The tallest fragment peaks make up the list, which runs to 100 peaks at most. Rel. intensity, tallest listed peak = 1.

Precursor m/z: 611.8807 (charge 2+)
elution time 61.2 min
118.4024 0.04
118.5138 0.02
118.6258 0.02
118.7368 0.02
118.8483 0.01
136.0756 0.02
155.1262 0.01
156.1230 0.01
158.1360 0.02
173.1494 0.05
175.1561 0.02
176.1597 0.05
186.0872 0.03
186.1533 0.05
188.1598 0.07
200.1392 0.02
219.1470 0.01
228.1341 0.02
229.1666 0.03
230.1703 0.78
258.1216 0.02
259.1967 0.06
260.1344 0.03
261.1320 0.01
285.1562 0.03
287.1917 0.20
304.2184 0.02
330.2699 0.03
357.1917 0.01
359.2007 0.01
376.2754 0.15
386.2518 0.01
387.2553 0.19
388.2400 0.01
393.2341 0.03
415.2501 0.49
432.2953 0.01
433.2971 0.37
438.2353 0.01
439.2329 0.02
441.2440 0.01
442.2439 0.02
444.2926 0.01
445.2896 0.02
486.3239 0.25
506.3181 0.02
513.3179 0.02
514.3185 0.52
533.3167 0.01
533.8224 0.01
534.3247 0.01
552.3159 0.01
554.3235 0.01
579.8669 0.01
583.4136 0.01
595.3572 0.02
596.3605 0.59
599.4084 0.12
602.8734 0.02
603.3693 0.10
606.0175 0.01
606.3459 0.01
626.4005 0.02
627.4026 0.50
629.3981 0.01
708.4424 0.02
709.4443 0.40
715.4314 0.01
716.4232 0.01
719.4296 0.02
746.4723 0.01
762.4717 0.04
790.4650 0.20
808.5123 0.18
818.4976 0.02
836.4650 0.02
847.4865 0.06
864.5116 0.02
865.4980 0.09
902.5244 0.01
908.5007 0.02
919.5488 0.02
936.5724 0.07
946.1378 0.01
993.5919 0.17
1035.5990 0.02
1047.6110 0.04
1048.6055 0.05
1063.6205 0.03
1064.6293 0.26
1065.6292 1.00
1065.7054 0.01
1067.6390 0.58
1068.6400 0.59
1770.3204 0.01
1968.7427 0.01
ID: (tmt)-GQVIYGK(tmt)
Confidence: near certain
Other candidates: none found
Chemical formula: C51[13C]8H97N11[15N]2O14
Mass error: -1.5 ppm
Cleavages seen: 6 of 6
Peak identities: intact tag = 230.17, y(3) = 596.36, b(3) = 514.32, b(4) = 627.40, b(2) = 415.25, y(4) = 709.44, y(2) = 433.30, a(3) = 486.32, b(5) = 790.47, b(1) = 287.19, a(2) = 387.26, y(5) = 808.51, y(1) = 376.28, a(4) = 599.41, prec-NH3²⁺ = 603.37, y(6) = 936.57, a(1) = 259.20, b(6) = 847.49, a(5) = 762.47, int QV = 228.13, prec-H2O²⁺ = 602.87, y(6)-NH3 = 919.55, int QV-CO = 200.14, imm(Y) = 136.08

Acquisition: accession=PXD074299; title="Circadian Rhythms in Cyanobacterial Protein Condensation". Species: Synechococcus elongatus PCC 7942 = FACHB-805. Pellet and supernatant proteins chloroform-methanol extracted, trypsin digested, TMT labelled and fractionated; nano C18 Reprosil column, 180 min ACN gradient, Orbitrap Fusion Lumos DDA top20 HCD. Conditions of this sample: strain: PCC 7942; time: dusk; extract: soluble supernatant fraction. Proteins were proteolysed with trypsin. Recorded with HCD fragmentation (instrument: Orbitrap Fusion Lumos).